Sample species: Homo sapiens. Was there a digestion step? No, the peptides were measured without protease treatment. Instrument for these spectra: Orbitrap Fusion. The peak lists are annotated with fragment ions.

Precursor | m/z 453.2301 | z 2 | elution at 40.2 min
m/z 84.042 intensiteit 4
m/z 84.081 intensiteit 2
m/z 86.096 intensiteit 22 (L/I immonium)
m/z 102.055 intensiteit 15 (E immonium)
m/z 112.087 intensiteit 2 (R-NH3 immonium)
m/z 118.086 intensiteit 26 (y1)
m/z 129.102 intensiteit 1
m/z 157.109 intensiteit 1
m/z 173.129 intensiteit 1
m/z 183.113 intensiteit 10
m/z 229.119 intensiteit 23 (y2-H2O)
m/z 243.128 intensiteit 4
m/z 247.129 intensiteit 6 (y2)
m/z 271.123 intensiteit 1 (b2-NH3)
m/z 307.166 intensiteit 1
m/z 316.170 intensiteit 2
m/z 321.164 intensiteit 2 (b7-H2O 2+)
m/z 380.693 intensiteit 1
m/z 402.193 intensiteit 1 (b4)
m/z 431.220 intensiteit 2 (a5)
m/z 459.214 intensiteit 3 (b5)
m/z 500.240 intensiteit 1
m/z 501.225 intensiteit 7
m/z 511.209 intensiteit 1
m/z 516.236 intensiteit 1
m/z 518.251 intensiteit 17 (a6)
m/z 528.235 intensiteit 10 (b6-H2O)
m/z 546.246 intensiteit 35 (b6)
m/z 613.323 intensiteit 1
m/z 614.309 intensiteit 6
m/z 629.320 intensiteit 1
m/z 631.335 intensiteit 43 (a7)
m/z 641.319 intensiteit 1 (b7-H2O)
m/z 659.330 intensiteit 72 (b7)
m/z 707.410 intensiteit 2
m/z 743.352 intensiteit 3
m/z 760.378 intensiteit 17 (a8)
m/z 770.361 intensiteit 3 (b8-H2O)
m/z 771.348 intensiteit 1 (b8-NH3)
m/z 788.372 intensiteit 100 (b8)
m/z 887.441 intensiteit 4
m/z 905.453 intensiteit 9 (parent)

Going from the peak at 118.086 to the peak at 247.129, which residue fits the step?
The difference is 129.043, which corresponds to glutamate (E), residue mass 129.043.

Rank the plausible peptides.
RMGGGSIEV
Reliability: 0.99

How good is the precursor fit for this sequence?
The calculated value is m/z 453.2291, and the resulting error is +2.2 ppm.

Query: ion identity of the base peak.
The peak at m/z 788.372 belongs to b8, i.e. the first 8 residues (RMGGGSIE), charge 1+.

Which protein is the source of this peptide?
Far upstream element-binding protein 3 (FUBP3, Q96I24), residues 250 to 258.

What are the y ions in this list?
y1 and y2.